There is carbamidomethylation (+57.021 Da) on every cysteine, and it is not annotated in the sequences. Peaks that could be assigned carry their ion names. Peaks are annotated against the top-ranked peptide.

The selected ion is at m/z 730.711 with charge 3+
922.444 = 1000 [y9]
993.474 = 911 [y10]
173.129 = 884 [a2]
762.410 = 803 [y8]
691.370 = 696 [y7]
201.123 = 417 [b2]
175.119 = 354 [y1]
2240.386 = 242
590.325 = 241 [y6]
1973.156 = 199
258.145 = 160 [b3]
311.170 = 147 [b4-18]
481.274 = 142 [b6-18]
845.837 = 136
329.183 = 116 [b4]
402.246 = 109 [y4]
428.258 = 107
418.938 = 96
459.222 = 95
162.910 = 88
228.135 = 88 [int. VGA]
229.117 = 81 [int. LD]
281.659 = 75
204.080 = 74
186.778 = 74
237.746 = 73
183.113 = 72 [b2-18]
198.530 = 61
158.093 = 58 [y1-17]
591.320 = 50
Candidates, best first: {"TVGAVALDSLGNVACATSTGGIR": 0.99}
Chemical formula: C90H156N28O33S
Calculated monoisotopic mass: 2189.1110 Da
Explained intensity: 82%
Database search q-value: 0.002
Neutral mass: 2189.111 Da
Specificity: one end was not made by the enzyme
Order not fixed by the main ion series: T1-V2, V5-V13, S18-T19, G20-I22

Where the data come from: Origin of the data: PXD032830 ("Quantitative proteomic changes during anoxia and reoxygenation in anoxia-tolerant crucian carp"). The digestion used trypsin. Data were collected on Q Exactive.